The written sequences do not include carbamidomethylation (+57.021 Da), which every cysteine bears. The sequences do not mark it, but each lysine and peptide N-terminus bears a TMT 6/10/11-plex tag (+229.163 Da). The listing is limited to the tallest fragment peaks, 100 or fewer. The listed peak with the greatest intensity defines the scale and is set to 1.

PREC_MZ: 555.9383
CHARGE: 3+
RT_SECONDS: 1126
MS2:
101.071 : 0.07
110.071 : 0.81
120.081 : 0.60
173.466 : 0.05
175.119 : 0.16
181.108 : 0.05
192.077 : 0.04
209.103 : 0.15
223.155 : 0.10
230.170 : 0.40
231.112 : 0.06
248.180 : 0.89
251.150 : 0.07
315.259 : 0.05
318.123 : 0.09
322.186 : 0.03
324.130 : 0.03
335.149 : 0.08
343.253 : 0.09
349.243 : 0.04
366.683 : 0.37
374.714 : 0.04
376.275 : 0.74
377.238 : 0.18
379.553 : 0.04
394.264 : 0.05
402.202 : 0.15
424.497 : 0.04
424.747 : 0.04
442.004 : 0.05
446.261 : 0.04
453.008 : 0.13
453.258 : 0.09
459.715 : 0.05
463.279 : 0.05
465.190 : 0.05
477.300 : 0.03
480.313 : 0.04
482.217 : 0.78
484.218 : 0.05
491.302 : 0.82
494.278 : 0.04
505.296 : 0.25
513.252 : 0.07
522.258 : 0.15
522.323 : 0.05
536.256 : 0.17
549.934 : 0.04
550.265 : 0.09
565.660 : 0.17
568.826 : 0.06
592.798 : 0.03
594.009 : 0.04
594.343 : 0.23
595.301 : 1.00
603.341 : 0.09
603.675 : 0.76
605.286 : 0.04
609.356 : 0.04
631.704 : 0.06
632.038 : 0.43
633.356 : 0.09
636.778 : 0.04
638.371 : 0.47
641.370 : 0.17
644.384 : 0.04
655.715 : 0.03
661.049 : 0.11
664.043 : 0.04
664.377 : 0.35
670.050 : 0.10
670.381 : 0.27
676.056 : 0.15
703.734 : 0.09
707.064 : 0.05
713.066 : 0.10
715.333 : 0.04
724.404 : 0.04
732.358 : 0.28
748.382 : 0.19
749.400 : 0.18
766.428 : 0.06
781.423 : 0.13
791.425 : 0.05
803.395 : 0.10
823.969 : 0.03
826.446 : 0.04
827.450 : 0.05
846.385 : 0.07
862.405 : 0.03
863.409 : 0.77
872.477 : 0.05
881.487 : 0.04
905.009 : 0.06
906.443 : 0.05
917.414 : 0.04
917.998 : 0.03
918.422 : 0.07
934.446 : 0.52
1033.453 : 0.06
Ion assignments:
595.30	y4+
110.07	immonium H
482.22	y3+
863.41	b5+
120.08	immonium F
934.45	b6+
230.17	whole tag
366.68	y5++
732.36	y5+
505.30	b2+
748.38	b4+
377.24	b1+
536.26	b7++
175.12	y1+
402.20	y6++
209.10	AH internal
223.16	HI-CO internal
803.40	y6+
318.12	y2-NH3+
550.27	precursor-NH3+++
633.36	b3+
335.15	y2+
918.42	y7+
101.07	immonium Q
846.39	b5-NH3+
251.15	HI internal
1033.45	y8+
465.19	y3-NH3+
459.72	y7++
181.11	AH-CO internal
636.78	y10-NH3++
917.41	b6-NH3+
715.33	y5-NH3+
549.93	precursor-H2O+++
349.24	a1+
324.13	DAH internal
592.80	b8++
477.30	a2+
322.19	AHI internal
Best candidate: FQQDDAHIFCR
Assignment confidence: 99%
Modifications: only the fixed ones | Calculated monoisotopic mass: 1664.7932 Da | Cleavages seen: 10 of 10 | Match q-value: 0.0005 | Species: Chaetomium thermophilum | Measured neutral mass: 1664.793 Da

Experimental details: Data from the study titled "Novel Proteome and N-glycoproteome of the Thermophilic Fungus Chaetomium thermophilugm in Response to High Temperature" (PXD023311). The sample comes from Thermochaetoides thermophila. Protease for the digest: trypsin. Precursors were fragmented using HCD; instrument: Q Exactive Plus.